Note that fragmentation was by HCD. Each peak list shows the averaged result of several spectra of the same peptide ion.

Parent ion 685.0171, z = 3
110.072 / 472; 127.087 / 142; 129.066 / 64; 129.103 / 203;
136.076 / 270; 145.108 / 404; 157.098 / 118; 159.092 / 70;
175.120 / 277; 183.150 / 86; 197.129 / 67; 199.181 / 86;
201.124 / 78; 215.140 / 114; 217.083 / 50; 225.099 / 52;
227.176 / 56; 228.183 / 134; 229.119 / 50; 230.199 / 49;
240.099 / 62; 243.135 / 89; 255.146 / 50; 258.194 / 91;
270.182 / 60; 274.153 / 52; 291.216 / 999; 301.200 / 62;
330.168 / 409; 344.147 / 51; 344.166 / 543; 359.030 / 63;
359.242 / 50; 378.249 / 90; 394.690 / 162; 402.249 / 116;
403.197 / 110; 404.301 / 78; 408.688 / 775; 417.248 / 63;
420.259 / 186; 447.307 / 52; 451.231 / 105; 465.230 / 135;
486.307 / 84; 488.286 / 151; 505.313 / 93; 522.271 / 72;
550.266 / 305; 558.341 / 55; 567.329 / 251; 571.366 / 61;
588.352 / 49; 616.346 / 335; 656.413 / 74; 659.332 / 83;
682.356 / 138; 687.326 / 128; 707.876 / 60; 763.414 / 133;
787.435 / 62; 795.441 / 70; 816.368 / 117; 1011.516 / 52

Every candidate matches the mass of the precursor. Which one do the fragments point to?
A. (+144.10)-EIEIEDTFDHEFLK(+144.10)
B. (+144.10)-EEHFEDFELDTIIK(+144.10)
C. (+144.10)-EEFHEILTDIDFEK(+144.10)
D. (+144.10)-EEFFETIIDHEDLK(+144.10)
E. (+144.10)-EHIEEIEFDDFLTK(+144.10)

Option C: (+144.10)-EEFHEILTDIDFEK(+144.10).

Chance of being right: 99%
Fragment assignments: {"110.072": "imm. H", "145.108": "whole tag", "197.129": "internal-LT-18", "199.181": "internal-IL-28", "201.124": "internal-DI-28", "215.140": "internal-LT", "217.083": "internal-TD", "227.176": "internal-IL", "229.119": "internal-DI", "243.135": "internal-EI", "274.153": "b1", "291.216": "y1", "330.168": "internal-LTD", "344.147": "internal-DID", "344.166": "b4^2", "402.249": "y2-18", "403.197": "b2", "408.688": "b5^2", "420.259": "y2", "465.230": "b6^2", "522.271": "a3", "550.266": "b3", "567.329": "y3", "659.332": "a4", "682.356": "y4", "687.326": "b4", "795.441": "y5", "816.368": "b5", "1011.516": "y7"}